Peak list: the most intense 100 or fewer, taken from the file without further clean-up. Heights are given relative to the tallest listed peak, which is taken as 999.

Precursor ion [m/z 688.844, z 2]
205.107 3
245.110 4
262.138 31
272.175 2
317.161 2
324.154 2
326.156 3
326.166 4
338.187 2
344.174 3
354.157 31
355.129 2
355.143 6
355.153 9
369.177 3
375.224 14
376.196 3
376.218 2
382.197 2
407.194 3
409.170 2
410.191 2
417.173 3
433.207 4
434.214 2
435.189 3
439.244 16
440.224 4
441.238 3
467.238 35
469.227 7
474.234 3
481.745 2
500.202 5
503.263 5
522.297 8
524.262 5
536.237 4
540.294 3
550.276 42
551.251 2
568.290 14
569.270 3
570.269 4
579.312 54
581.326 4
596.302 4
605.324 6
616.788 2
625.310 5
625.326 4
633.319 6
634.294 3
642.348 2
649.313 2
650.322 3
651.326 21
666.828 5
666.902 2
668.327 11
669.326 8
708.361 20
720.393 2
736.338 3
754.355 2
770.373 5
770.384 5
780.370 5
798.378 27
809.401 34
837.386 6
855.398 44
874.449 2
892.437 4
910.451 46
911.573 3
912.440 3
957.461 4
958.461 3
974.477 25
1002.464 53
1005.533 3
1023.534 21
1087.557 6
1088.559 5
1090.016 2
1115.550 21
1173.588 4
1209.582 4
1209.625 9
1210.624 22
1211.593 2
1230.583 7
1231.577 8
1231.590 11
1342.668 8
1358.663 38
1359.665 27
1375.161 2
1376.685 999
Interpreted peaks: nothing assigned
Candidate peptides: none found
Observed mass: 1375.673 Da

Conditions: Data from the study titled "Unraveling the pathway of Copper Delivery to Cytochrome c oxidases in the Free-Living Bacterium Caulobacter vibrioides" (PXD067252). Source species: Caulobacter vibrioides NA1000. The sample: strain: NA1000; material: whole cells. Cleavage enzyme: trypsin. Instrument of acquisition: timsTOF Pro.